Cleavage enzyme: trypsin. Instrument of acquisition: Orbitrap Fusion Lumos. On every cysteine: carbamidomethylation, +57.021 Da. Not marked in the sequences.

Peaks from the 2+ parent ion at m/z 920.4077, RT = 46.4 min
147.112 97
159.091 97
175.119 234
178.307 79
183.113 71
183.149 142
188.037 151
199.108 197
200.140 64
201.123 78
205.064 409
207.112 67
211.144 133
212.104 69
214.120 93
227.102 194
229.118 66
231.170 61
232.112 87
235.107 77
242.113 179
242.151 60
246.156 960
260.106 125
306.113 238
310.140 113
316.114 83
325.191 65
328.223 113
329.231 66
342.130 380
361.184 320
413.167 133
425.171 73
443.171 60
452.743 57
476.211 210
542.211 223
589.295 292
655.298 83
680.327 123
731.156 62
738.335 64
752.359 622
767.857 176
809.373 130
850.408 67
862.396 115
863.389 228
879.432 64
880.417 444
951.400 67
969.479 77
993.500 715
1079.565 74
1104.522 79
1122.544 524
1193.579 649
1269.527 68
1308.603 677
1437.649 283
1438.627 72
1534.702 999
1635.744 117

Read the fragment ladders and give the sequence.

The precursor has m/z 920.4077 and charge 2+, which gives a neutral mass of 1838.801 Da.

Beginning at water plus a proton (19.018), read the y ions from the C-terminus:
y1 175.119: +156.101 = R
y2 246.156: +71.037 = A
y3 361.184: +115.028 = a gap consistent with D
y4 476.211: +115.027 = D
y5 589.295: +113.084 = L/I
y6 752.359: +163.064 = Y
y7 880.417: +128.058 = Q
y8 993.500: +113.083 = L/I
y9 1122.544: +129.044 = E
y10 1193.579: +71.035 = A
y11 1308.603: +115.024 = D
y12 1437.649: +129.046 = E
y13 1534.702: +97.053 = P
y14 1635.744: +101.042 = T
Intact peptide (MH+) less the final y ion: 204.06 = a mass that would fit G + M(+15.99)

The b-ion series, read from the N-terminus, with a start of 1.007 (one proton):
b2 205.064: +204.057 = a mass that would fit G + M(+15.99)
b3 306.113: +101.049 = T

So far the sequence reads [204.057]TPEDAELQYLD[115.028]AR, with masses in place of the unread parts. Leu and Ile weigh the same, so both are written L.

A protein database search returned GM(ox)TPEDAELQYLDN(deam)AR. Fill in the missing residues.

GM(ox) accounts for the 204.057 gap (calc. 204.057).
N(deam) accounts for the 115.028 gap (calc. 115.027).
Total: 1838.799 Da calculated, 1838.801 Da from the precursor.

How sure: high, 99%
What each peak is: 175.12 is y1, 246.16 is y2, 361.18 is y3, 476.21 is y4, 589.30 is y5, 752.36 is y6, 880.42 is y7, 993.50 is y8, 1122.54 is y9, 1193.58 is y10, 1308.60 is y11, 1437.65 is y12, 1534.70 is y13, 767.86 is y13++, 1635.74 is y14, 205.06 is b2, 306.11 is b3, 863.39 is y7-NH3, 809.37 is y14-H2O++, 242.11 is b3-CH4SO, 199.11 is int(TP), 201.12 is int(LD-CO), 227.10 is int(PE), 229.12 is int(LD), 242.15 is int(LQ), 316.11 is int(EDA), 342.13 is int(PED), 413.17 is int(PEDA), 542.21 is int(PEDAE), 655.30 is int(PEDAEL)